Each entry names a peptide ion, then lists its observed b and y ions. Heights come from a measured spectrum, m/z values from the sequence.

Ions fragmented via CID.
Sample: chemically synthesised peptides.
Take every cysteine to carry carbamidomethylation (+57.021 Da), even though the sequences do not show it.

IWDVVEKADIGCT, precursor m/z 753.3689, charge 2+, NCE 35
-----
  693.840 [100] b12^2+
  1169.620 [36] b10
  992.472 [22] y9
  636.266 [18] y6
  893.403 [17] y8
  696.827 [16] y12^2+
  1056.536 [14] b9
  613.334 [13] b5
  1206.567 [11] y11
  514.266 [10] b4
  764.361 [10] y7
  415.198 [9] b3
  565.229 [8] y5
  870.472 [8] b7
  941.509 [8] b8
  1226.642 [8] b11
  742.377 [7] b6
  1091.540 [7] y10
  300.171 [6] b2
  337.118 [6] y3
  450.202 [6] y4
  585.314 [6] b10^2+
  528.772 [4] b9^2+
  603.787 [4] y11^2+
  546.274 [3] y10^2+
  280.096 [2] y2
  447.205 [2] y8^2+
  496.740 [2] y9^2+
-----

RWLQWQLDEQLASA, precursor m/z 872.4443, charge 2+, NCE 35
-----
  784.404 [100] b12^2+
  748.886 [55] b11^2+
  827.920 [55] b13^2+
  770.410 [22] b5
  692.344 [17] b10^2+
  1011.552 [12] b7
  898.468 [9] b6
  584.330 [8] b4
  1383.680 [8] b10
  1126.579 [7] b8
  1255.622 [7] b9
  846.420 [5] y8
  1160.558 [5] y10
  1496.765 [5] b11
  974.479 [4] y9
  456.272 [3] b3
  628.315 [3] b9^2+
  343.188 [2] b2
  489.267 [2] y5
  618.309 [2] y6
  733.336 [2] y7
  1288.617 [2] y11
  361.208 [1] y4
-----

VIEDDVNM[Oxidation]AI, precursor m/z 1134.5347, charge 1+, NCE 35
-----
  1003.440 [100] b9
  932.403 [68] b8
  922.382 [32] y8
  464.217 [27] y4
  671.325 [18] b6
  785.368 [18] b7
  793.340 [11] y7
  563.286 [8] y5
  572.256 [8] b5
  678.313 [5] y6
  1035.466 [4] y9
  350.174 [2] y3
  457.229 [2] b4
  342.202 [1] b3
-----

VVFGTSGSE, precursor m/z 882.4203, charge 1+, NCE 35
-----
  684.284 [100] y7
  537.215 [23] y6
  735.367 [19] b8
  648.335 [15] b7
  504.282 [9] b5
  591.314 [8] b6
  480.194 [6] y5
  379.146 [3] y4
  403.234 [1] b4
  783.352 [1] y8
-----

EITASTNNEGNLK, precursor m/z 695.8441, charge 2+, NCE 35
-----
  976.469 [100] y9
  574.781 [77] y11^2+
  889.437 [58] y8
  788.390 [43] y7
  1047.506 [36] y10
  1148.554 [36] y11
  674.347 [33] y6
  431.261 [24] y4
  560.304 [17] y5
  631.323 [14] y12^2+
  1244.575 [14] b12
  524.257 [13] y10^2+
  960.427 [13] b9
  260.197 [11] y2
  488.738 [10] y9^2+
  502.251 [10] b5
  415.219 [8] b4
  1131.491 [8] b11
  603.298 [6] b6
  243.134 [5] b2
  344.182 [5] b3
  831.384 [5] b8
  1261.638 [3] y12
  374.240 [2] y3
  717.341 [2] b7
  1017.448 [2] b10
-----

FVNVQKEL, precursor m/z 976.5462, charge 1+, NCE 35
-----
  845.452 [100] b7
  588.314 [25] b5
  460.255 [23] b4
  361.187 [17] b3
  730.409 [16] y6
  517.298 [12] y4
  716.409 [11] b6
  389.239 [7] y3
  616.366 [6] y5
-----